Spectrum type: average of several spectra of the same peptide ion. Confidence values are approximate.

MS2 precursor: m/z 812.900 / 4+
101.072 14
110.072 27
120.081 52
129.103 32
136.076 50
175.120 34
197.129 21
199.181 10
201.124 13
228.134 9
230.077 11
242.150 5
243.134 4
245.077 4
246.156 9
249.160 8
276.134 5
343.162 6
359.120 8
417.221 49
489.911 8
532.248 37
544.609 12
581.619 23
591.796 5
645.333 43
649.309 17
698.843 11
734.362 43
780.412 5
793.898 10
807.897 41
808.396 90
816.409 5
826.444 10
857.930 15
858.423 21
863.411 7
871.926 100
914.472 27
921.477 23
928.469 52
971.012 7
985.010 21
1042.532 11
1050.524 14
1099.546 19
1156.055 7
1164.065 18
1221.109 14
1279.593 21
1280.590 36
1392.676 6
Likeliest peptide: RFPLHEMRDDVAFQIIN(deam)DELYLDGNAR
Certainty: 0.99
Runners-up: none in contention
Formula: C143H218N40O45S
Calculated mass: 3247.5720 Da
Intensity explained: 74%
Backbone bonds with an ion: 18 of 26
Identified fragments:
b14++	871.926
y7+	808.396
b15++	928.469
immonium F	120.081
immonium Y	136.076
y4+	417.221
y6+	645.333
b12++	734.362
b13++	807.897
y5+	532.248
y1+	175.120
immonium H	110.072
y8+	921.477
b14+++	581.619
b10-H2O+	1279.593
b16++	985.010
b10++	649.309
immonium Q	101.072
b20++	1221.109
y9+	1050.524
b11++	698.843
b17++	1042.532
y2+	246.156
b12+++	489.911
b19-NH3++	1156.055
b14-NH3++	863.411
b6+	780.412
int QI	242.150
b9++	591.796
int FQ	276.134
int DE	245.077
int EL	243.134

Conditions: Organism: Escherichia coli. Fragmentation mode: HCD.